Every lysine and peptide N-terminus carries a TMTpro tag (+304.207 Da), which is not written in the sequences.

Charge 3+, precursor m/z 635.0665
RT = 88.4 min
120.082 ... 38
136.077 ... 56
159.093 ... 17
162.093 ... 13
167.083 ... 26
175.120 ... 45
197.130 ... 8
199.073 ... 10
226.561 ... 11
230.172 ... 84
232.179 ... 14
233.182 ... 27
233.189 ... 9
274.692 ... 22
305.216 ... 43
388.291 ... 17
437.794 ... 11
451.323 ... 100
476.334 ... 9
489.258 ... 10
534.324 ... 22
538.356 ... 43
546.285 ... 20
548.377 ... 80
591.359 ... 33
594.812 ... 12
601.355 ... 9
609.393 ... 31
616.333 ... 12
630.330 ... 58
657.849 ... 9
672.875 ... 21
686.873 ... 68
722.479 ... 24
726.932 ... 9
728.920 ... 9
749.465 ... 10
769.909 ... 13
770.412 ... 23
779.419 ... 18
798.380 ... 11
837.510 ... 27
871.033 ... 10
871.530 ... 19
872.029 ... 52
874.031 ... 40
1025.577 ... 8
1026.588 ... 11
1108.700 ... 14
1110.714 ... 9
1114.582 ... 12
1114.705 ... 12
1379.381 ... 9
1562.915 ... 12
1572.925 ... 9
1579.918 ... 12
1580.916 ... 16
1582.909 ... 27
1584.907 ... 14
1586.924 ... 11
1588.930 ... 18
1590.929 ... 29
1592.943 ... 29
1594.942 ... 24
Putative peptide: TLKDDLASK (confidence 99%)
Modified residues: only the fixed ones
Molecular formula: C66[13C]21H150N14[15N]6O25
Monoisotopic mass: 1902.1608 Da
Precursor error: +8.9 ppm
Matched intensity: 21%
Cleavages seen: 7 of 8
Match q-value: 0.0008
Protein match: E3 ubiquitin-protein ligase RNF123 (Rnf123, Q5XPI3)
Precursor neutral mass: 1902.178 Da
Order not fixed by the main ion series: L2-K3
Matched peaks:
120.082 ... 38 "?"
136.077 ... 56 "?"
159.093 ... 17 "?"
162.093 ... 13 "?"
167.083 ... 26 "?"
175.120 ... 45 "?"
197.130 ... 8 "?"
199.073 ... 10 "?"
226.561 ... 11 "?"
230.172 ... 84 "?"
232.179 ... 14 "?"
233.182 ... 27 "?"
233.189 ... 9 "?"
274.692 ... 22 "?"
305.216 ... 43 "tag ion"
388.291 ... 17 "?"
437.794 ... 11 "?"
451.323 ... 100 "y1"
476.334 ... 9 "b3(2+)"
489.258 ... 10 "?"
534.324 ... 22 "?"
538.356 ... 43 "y2"
546.285 ... 20 "?"
548.377 ... 80 "?"
591.359 ... 33 "b5(2+)"
594.812 ... 12 "?"
601.355 ... 9 "?"
609.393 ... 31 "y3"
616.333 ... 12 "?"
630.330 ... 58 "?"
657.849 ... 9 "?"
672.875 ... 21 "?"
686.873 ... 68 "?"
722.479 ... 24 "y4"
726.932 ... 9 "b8(2+)"
728.920 ... 9 "?"
749.465 ... 10 "y8(2+)"
769.909 ... 13 "?"
770.412 ... 23 "?"
779.419 ... 18 "?"
798.380 ... 11 "?"
837.510 ... 27 "y5"
871.033 ... 10 "?"
871.530 ... 19 "?"
872.029 ... 52 "?"
874.031 ... 40 "?"
1025.577 ... 8 "?"
1026.588 ... 11 "?"
1108.700 ... 14 "?"
1110.714 ... 9 "?"
1114.582 ... 12 "?"
1114.705 ... 12 "?"
1379.381 ... 9 "?"
1562.915 ... 12 "?"
1572.925 ... 9 "?"
1579.918 ... 12 "?"
1580.916 ... 16 "?"
1582.909 ... 27 "?"
1584.907 ... 14 "?"
1586.924 ... 11 "?"
1588.930 ... 18 "?"
1590.929 ... 29 "?"
1592.943 ... 29 "?"
1594.942 ... 24 "?"

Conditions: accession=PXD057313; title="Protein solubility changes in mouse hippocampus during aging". Organism(s): Mus musculus. Sample details: run type: fraction series; material: hippocampus; fraction: 9. Proteolytic enzyme: trypsin. Setup: Orbitrap Exploris 480, HCD.